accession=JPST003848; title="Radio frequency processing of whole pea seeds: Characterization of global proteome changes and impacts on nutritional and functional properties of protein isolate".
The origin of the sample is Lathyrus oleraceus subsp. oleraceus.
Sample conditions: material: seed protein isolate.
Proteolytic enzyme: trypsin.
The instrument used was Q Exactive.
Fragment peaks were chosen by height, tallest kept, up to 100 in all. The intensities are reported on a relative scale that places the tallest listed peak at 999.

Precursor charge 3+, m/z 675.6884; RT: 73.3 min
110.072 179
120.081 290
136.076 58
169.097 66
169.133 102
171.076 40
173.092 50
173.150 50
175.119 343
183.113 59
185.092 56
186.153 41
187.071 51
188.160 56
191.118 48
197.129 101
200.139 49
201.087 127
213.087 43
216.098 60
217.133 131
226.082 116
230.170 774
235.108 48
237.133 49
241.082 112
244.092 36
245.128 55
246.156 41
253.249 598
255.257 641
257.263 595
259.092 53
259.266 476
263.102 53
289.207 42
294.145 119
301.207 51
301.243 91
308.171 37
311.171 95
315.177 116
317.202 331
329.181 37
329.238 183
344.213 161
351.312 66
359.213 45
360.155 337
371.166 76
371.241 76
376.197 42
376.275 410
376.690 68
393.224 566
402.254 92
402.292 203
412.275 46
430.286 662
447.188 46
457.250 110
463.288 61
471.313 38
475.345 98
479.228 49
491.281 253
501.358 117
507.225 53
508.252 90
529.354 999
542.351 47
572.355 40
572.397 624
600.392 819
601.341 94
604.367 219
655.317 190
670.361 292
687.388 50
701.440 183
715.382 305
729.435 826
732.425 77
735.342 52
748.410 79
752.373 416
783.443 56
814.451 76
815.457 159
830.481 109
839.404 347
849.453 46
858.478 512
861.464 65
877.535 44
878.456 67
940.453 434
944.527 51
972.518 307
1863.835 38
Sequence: [TMT6plex]-SIVAEENLTSPFDFAR (0.99)
Modifications: a TMT 6/10/11-plex tag on the N-terminus
Chemical formula: C88[13C]4H142N21[15N]O29
Matched intensity: 60%
Cleavages seen: 15 of 15
From protein: Calcium-binding protein cml13 (KIW84_025253, A0A9D5B8R2)
Protein positions: 82-97
Species: Pisum sativum
Order not shown by the fragments: none
Fragment assignments:
529.354	b3
729.435	b5
600.392	b4
230.170	whole tag
430.286	b2
572.397	a4
393.224	y3
858.478	b6
940.453	y8
752.373	y6
839.404	y7
175.119	y1
360.155	int(PFD)
317.202	b1
972.518	b7
120.081	Imm-F
402.292	a2
655.317	y5
701.440	a5
217.133	int(PF-CO)
201.087	int(AE)
501.358	a3
226.082	int(EN-H2O)
241.082	int(EE-H2O)
830.481	a6
311.171	int(NLT-H2O)
508.252	y4
376.690	y6++
216.098	int(EN-CO)
185.092	int(SP)
245.128	int(PF)
259.092	int(EE)
263.102	int(FD)
507.225	int(PFDF)
735.342	y6-NH3
944.527	a7
173.092	int(AE-CO)
235.108	int(FD-CO)
447.188	int(SPFD)
412.275	b2-H2O
376.197	y3-NH3
289.207	a1
246.156	y2
329.181	int(NLT)
244.092	int(EN)